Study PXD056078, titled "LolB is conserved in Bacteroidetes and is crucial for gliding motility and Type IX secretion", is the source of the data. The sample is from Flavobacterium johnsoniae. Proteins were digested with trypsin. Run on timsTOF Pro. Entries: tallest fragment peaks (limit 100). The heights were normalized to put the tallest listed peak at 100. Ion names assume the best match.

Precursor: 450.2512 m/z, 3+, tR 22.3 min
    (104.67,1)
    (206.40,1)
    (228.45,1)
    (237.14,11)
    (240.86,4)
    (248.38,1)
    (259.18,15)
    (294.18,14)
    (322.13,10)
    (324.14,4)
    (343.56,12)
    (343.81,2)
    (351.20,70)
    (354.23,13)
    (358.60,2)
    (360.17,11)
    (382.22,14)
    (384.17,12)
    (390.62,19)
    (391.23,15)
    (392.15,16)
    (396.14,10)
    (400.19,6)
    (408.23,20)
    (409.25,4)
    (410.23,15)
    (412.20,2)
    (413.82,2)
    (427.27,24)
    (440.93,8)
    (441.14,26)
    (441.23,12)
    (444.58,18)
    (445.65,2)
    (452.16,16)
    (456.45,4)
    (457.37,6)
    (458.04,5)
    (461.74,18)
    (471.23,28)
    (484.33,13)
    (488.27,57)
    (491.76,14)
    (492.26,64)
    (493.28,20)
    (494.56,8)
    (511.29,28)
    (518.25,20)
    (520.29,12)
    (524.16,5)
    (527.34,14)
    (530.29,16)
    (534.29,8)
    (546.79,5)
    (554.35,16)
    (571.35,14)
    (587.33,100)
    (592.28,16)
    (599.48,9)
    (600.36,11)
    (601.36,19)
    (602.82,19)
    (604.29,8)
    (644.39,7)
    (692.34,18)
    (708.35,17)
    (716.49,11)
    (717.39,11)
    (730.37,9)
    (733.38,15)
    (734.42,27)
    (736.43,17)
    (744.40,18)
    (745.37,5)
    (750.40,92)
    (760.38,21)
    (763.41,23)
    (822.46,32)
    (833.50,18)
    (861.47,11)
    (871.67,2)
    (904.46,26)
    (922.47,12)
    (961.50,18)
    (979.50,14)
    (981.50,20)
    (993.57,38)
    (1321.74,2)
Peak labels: y5 (587.33), y6 (750.40), y3 (351.20), y4 (488.27), y4-17 (471.23), b6-17 (511.29), y8-18 (904.46), b5 (427.27), b10-17 (981.50), y9-18 (961.50), y8(2+) (461.74), p-17(3+) (444.58), b8-18 (744.40), y6-17 (733.38), b5-17 (410.23), y2 (294.18), y9 (979.50), y8 (922.47), b9 (861.47), internal YVH (400.19), y10(2+) (546.79), b5-18 (409.25)
Top candidate: KAGLGTAYVHGFK
Confidence in the match: 0.99
Formula: C63H97N17O16; Theoretical neutral mass: 1347.7299 Da; Intensity explained: 42%; Backbone bonds with an ion: 8 of 12; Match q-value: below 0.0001; Order not shown by the fragments: K1-G3, T6-A7, F12-K13